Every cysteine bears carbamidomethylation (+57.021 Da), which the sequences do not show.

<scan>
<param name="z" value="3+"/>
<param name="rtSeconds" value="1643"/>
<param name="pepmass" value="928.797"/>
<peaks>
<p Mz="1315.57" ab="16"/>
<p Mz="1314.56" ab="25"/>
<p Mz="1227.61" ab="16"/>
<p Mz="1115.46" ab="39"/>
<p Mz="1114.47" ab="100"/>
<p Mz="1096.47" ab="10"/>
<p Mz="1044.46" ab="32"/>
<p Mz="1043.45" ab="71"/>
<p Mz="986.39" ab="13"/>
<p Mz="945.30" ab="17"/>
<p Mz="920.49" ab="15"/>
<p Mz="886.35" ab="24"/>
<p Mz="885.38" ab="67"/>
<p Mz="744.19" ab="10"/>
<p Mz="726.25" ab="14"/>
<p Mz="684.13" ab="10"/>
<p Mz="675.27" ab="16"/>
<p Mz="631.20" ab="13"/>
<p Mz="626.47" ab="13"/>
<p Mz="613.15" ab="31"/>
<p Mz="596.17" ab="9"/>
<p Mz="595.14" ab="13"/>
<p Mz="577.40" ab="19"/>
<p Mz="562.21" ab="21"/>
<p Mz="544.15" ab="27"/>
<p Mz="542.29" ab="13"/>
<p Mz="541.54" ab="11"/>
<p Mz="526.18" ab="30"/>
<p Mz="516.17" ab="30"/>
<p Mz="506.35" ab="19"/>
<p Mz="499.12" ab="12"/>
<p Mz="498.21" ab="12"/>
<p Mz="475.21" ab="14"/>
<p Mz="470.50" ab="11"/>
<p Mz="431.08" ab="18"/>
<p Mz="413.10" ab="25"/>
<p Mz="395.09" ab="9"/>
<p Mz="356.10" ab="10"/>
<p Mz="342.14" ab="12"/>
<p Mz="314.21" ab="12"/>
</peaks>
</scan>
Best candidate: SQQAAAAAAVAAAAVAVAN(deam)GSSPASNAGVDSK
ID confidence: 0.50
Alternatives: something unlisted - 0.50
Identified fragments:
- b22^2, 920.49
- y10, 945.30
- y24^2, 1043.45
- y26^2, 1114.47

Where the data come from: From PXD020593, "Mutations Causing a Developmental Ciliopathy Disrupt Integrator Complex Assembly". Species in the dataset: Drosophila melanogaster and Homo sapiens. Experimental condition: strain: S2. Cleaved with trypsin. Data acquired on Orbitrap Fusion. The fragment scans are low resolution (about ±0.5 m/z).